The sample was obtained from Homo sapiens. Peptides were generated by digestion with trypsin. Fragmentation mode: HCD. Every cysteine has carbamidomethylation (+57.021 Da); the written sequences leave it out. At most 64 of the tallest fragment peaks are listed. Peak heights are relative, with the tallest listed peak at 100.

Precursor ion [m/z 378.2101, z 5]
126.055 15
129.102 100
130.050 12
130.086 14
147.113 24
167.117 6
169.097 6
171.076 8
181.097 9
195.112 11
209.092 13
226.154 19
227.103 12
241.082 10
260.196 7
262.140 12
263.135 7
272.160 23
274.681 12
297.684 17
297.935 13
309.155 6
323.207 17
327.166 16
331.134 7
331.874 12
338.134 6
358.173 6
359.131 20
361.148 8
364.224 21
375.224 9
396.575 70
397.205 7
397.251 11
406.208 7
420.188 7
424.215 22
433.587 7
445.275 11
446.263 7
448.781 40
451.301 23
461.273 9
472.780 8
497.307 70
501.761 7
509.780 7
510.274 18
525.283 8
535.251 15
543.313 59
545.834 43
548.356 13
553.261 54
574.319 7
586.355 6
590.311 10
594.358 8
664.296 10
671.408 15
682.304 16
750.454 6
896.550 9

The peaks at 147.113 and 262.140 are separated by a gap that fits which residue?
With a residue mass of 115.027, aspartate (D) matches the gap of 115.027.

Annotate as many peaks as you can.
129.102 y1-H2O, 130.086 y1-NH3, 147.113 y1, 167.117 int PP-CO, 169.097 int PA, 195.112 int PP, 209.092 int PE-H2O, 226.154 int KP, 227.103 int PE, 262.140 y2, 272.160 y5^2, 323.207 int PPK, 327.166 b3-H2O, 331.874 y9^3, 364.224 y10^3, 375.224 y3, 396.575 y11^3, 397.205 int PALD, 406.208 b11^3, 424.215 b4-H2O, 446.263 y4, 448.781 y8^2, 451.301 int PPKK, 497.307 y9^2, 543.313 y5, 545.834 y10^2, 548.356 int PPPKK, 553.261 b5-H2O, 594.358 y11^2, 671.408 y6, 682.304 b6-H2O, 896.550 y8

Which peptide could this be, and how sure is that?
ESKPEEPPPPKKPALDK (near certain)